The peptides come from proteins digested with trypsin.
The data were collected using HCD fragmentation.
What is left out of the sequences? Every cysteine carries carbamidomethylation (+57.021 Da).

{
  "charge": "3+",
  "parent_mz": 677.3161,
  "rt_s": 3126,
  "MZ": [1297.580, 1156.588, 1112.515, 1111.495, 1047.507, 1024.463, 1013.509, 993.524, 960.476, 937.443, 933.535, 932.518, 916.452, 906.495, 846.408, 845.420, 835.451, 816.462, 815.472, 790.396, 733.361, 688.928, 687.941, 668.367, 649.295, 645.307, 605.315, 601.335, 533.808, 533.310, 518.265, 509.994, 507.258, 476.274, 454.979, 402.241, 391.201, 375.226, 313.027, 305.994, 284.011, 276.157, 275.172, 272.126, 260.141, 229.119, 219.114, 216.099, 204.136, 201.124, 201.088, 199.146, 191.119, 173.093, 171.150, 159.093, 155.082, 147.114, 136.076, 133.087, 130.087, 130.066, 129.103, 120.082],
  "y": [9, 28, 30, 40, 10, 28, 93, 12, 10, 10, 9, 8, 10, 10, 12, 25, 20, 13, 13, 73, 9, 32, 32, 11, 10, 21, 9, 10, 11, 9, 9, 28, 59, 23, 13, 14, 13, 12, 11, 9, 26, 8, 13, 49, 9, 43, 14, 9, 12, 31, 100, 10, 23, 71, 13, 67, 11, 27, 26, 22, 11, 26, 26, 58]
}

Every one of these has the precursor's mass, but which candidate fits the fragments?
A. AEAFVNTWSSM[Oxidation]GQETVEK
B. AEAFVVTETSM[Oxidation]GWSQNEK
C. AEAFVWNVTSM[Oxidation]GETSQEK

Final answer: A, AEAFVNTWSSM[Oxidation]GQETVEK. b and y ions matched in the spectrum: 15 for A, 5 for B and 5 for C.

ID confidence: 0.99
What each peak is: y1 147.114; y2 276.157; y3 375.226; y4 476.274; y5 605.315; y7 790.396; y8 937.443; y9 1024.463; y10 1111.495; y11 1297.580; y11++ 649.295; b2 201.088; b3 272.126; b5 518.265; b7 733.361; y1-H2O 129.103; y1-NH3 130.087; y2-NH3++ 130.066; y10-CH4SO 1047.507; a2 173.093; int. AF-CO 191.119; int. TV 201.124; int. NT 216.099; int. AF 219.114; int. VE 229.119; immonium F 120.082; immonium W 159.093